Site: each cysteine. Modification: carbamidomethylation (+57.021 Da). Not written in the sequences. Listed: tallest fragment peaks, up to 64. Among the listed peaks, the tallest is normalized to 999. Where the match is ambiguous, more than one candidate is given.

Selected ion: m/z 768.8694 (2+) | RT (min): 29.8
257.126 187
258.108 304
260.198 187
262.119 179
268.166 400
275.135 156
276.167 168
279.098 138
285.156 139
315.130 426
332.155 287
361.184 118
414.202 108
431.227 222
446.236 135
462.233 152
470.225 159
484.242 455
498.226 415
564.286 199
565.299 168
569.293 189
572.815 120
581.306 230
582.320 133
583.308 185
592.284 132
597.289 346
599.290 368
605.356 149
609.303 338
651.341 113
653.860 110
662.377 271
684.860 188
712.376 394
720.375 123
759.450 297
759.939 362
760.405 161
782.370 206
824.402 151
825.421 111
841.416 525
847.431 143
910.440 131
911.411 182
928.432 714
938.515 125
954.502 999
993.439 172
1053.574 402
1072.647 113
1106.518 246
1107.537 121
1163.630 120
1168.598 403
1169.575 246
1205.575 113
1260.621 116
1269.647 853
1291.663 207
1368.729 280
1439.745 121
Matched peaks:
275.14 y2 +QQ
332.16 y3 +G
431.23 y4 +V
928.43 y9
609.30 b5
993.44 b9
1106.52 b10 +L
1205.58 b11 +V
257.13 y2-18
258.11 y2-17
315.13 y3-17
414.20 y4-17
910.44 y9-18
911.41 y9-17
592.28 b5-17
581.31 a5
285.16 VGQ internal
597.29 PDDGLV internal
Peptide candidates:
1) YAFNLPDDGLVGQQ - good
Mods: none; Elemental formula: C69H101N17O23; Theoretical neutral mass: 1535.7256 Da; Precursor mass error: -0.9 ppm; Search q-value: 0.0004; Protein: 1,4-dihydroxy-2-naphthoyl-CoA synthase (menB, A0A4Y6B1Y3); Precursor neutral mass: 1535.724 Da; Termini: one end was not made by the enzyme; Order taken from the database: Y1-L5, P6-G9

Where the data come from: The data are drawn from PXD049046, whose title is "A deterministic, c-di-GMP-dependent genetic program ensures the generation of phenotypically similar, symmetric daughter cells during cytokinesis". Sample origin: Myxococcus xanthus. Proteins were digested with trypsin. The mass spectrometer used was Orbitrap Exploris 480, with HCD as the fragmentation method.